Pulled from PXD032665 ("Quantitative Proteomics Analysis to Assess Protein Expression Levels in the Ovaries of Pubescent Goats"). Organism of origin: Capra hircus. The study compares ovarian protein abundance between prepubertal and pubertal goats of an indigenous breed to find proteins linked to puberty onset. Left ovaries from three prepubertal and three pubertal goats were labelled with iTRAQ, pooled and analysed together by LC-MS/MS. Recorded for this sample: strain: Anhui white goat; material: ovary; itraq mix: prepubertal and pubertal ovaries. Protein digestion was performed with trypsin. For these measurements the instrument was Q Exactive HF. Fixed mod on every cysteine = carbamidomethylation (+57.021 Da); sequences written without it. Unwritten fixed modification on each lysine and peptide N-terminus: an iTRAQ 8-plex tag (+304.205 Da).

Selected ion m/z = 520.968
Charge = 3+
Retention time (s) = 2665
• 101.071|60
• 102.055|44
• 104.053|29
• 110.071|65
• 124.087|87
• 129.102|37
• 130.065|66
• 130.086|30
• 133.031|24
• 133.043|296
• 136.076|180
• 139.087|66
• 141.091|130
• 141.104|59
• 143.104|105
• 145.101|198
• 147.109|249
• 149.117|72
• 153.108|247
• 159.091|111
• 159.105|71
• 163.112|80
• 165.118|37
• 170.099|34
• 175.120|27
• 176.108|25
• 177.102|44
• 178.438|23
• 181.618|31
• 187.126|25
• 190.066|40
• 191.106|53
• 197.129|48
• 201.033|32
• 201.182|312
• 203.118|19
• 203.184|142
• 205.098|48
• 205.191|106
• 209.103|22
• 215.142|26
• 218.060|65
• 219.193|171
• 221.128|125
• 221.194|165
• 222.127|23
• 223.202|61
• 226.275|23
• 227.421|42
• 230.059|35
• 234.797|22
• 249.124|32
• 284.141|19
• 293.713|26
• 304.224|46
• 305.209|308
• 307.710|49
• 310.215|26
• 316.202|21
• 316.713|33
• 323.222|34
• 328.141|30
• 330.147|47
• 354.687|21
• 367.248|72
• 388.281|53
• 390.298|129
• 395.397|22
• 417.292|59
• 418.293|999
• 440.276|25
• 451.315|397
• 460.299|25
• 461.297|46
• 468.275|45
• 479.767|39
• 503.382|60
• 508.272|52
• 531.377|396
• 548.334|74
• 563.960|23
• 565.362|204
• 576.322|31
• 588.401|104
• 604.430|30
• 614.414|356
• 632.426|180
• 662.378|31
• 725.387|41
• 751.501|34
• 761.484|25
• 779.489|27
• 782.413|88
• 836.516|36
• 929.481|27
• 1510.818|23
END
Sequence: LLTFGCNK
Estimated probability: 0.99
Not ruled out: nothing close
Modified residues: only the fixed ones
Calculated mass: 1559.8955 Da
Backbone bonds with an ion: 7 of 7
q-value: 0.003
Observed mass: 1559.882 Da
Fragment matches:
mz,ion
133.043,imm C(cam)
305.209,intact tag
354.687,y3-NH3^2
390.298,a1
418.293,b1
451.315,y1
503.382,a2
531.377,b2
548.334,y2-NH3
565.362,y2
604.430,a3
614.414,b3-H2O
632.426,b3
725.387,y3
751.501,a4
761.484,b4-H2O
779.489,b4
782.413,y4
836.516,b5
929.481,y5